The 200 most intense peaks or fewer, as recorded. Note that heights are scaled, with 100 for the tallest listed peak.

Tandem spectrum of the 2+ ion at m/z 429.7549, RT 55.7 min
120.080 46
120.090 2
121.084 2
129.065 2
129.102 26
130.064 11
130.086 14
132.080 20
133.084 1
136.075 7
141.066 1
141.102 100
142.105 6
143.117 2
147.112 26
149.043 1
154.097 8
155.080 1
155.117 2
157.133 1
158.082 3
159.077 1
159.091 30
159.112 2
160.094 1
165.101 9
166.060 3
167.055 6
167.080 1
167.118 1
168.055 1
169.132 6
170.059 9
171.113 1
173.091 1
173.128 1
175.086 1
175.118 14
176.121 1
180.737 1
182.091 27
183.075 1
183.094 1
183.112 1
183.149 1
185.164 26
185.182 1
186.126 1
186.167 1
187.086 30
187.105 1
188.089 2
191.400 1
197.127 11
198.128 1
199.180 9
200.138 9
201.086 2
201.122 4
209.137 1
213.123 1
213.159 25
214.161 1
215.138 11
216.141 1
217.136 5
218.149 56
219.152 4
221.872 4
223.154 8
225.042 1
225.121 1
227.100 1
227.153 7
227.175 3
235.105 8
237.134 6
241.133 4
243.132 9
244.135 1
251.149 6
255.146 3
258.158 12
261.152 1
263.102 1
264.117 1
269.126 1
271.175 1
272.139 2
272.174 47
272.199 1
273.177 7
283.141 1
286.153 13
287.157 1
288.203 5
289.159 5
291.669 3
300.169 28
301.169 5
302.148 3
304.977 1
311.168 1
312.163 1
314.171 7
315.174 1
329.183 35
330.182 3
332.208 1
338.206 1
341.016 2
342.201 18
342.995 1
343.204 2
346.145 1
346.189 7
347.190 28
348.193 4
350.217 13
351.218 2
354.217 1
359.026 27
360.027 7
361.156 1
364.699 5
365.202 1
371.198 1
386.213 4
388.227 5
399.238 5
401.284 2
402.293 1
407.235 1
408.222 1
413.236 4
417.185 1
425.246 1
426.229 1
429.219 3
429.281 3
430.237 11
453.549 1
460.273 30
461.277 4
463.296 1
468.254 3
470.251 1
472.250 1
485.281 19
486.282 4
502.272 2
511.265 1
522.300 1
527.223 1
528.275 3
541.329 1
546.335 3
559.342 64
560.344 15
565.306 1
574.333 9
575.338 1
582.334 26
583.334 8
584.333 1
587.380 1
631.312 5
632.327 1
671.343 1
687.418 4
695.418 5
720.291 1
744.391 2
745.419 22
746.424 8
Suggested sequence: LWVIEAK, probability 0.99
Precursor error: -6.8 ppm
Share of listed intensity explained: 40%
Backbone bonds with an ion: 6 of 6
Source protein: Disabled homolog 2-interacting protein (Dab2ip, Q3UHC7)
Protein positions: 217-223
Precursor neutral mass: 857.495 Da
Order not fixed by the main ion series: none
Fragment assignments:
ion	m/z
y1-H2O	129.102
y1-NH3	130.086
y1	147.112
imm W	159.091
imm W isotope	160.094
y2-H2O	200.138
y2-NH3	201.122
y2	218.149
y2 isotope	219.152
a2	272.174
a2 isotope	273.177
b2	300.169
b2 isotope	301.169
IEA internal	314.171
IEA internal isotope	315.174
y3-H2O	329.183
VIE internal	342.201
VIE internal isotope	343.204
y3	347.190
y3 isotope	348.193
y6-NH3++	364.699
y6-NH3++ isotope	365.202
b3	399.238
VIEA internal	413.236
y4	460.273
y4 isotope	461.277
WVIE internal	528.275
y5-H2O	541.329
y5	559.342
y5 isotope	560.344
y6	745.419
y6 isotope	746.424

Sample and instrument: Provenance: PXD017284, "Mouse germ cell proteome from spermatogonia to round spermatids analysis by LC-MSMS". The analysed material came from Mus musculus. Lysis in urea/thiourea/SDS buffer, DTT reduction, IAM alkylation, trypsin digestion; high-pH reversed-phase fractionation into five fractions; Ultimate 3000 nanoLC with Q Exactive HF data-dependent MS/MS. Recorded for this sample: material: male germ cells; fraction: fraction 4. The sample was digested using trypsin. Precursors were fragmented using HCD; instrument: Q Exactive HF.